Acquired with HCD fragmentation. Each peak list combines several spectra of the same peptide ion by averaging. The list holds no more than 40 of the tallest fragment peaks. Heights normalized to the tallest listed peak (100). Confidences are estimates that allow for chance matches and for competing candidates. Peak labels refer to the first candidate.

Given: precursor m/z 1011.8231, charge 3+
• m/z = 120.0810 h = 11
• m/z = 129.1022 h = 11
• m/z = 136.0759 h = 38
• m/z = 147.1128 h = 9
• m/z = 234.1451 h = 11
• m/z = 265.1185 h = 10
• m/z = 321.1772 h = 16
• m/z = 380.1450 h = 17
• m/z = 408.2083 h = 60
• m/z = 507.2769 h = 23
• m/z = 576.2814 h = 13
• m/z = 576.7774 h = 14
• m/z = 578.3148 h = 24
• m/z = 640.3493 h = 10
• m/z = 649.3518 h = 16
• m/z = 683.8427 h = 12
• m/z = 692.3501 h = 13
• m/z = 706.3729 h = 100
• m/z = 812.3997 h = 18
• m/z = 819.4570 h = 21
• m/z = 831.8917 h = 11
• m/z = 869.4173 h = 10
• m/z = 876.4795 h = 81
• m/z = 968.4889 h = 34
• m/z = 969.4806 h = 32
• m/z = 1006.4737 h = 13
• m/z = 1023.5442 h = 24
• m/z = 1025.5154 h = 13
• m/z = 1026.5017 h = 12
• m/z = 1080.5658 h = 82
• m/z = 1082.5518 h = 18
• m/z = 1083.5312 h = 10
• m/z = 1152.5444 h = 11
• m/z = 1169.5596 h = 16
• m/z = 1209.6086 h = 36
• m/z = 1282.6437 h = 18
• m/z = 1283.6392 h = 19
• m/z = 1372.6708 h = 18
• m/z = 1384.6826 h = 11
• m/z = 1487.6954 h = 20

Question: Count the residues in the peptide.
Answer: 31 residues in total.

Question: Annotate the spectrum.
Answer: y1 147.1128 | y2 234.1451 | y3 321.1772 | y4 408.2083 | y5 507.2769 | y6 578.3148 | y7 649.3518 | y8 706.3729 | y9 819.4570 | y10 876.4795 | y11 1023.5442 | y12 1080.5658 | y13 1209.6086 | y14 1372.6708 | y15 1487.6954 | b6 640.3493 | b8 812.3997 | b9 869.4173 | b10 968.4889 | b11 1025.5154 | b13 1169.5596 | b14 1282.6437 | b15²⁺ 692.3501 | y1-H2O 129.1022 | b13-NH3 1152.5444 | b13-H2O²⁺ 576.2814 | b13-NH3²⁺ 576.7774 | b15-NH3²⁺ 683.8427 | int(TY) 265.1185 | int(TYD) 380.1450 | imm F 120.0810 | imm Y 136.0759 | b10 isotope 969.4806 | b11 isotope 1026.5017 | b14 isotope 1283.6392

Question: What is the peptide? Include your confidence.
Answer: GALRQNGDGVGGSITYDYEGFGIGAAVSSSK (99%)